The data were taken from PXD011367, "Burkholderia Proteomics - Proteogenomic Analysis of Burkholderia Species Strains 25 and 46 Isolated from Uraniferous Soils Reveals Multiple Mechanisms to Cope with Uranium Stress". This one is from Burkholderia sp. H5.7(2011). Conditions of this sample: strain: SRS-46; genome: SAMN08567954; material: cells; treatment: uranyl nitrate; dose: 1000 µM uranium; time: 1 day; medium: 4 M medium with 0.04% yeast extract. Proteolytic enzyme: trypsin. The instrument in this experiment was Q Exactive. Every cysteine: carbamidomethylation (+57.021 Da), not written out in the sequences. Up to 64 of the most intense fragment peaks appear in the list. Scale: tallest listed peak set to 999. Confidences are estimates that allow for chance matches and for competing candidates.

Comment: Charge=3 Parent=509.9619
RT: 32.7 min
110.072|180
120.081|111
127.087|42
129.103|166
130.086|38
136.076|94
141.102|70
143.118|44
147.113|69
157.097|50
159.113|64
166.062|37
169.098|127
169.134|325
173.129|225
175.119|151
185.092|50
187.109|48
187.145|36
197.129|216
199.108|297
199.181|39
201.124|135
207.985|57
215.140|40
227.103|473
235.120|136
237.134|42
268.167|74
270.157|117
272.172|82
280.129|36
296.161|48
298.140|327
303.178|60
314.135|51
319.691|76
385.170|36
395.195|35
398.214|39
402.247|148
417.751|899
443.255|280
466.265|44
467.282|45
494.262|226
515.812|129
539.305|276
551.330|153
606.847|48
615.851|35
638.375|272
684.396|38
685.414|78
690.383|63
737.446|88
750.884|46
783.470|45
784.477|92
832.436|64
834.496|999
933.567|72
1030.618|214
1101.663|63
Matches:
  ISPEAPVPVVHVQR, 0.99
Molecular formula: C69H114N20O19
Precursor error: +4.5 ppm
Measured neutral mass: 1526.864 Da
Fragment annotation: 110.07 -> immonium H, 141.10 -> int AP-CO, 157.10 -> int SP-CO, 169.10 -> int AP, 169.13 -> int PV-CO, 173.13 -> a2, 175.12 -> y1, 185.09 -> int SP, 197.13 -> int PV, 199.11 -> int PE-CO, 201.12 -> b2, 227.10 -> int PE, 237.13 -> int VH, 268.17 -> int APV, 270.16 -> y4²⁺, 280.13 -> int PEA-H2O, 298.14 -> int PEA, 303.18 -> y2, 314.14 -> int SPE, 319.69 -> y5²⁺, 385.17 -> int SPEA, 395.20 -> int PEAP, 402.25 -> y3, 417.75 -> y7²⁺, 443.26 -> y12³⁺, 467.28 -> y8²⁺, 494.26 -> int PEAPV, 515.81 -> y9²⁺, 539.31 -> y4, 551.33 -> y10²⁺, 606.85 -> y11-H2O²⁺, 615.85 -> y11²⁺, 638.38 -> y5, 737.45 -> y6, 834.50 -> y7, 933.57 -> y8, 1030.62 -> y9, 1101.66 -> y10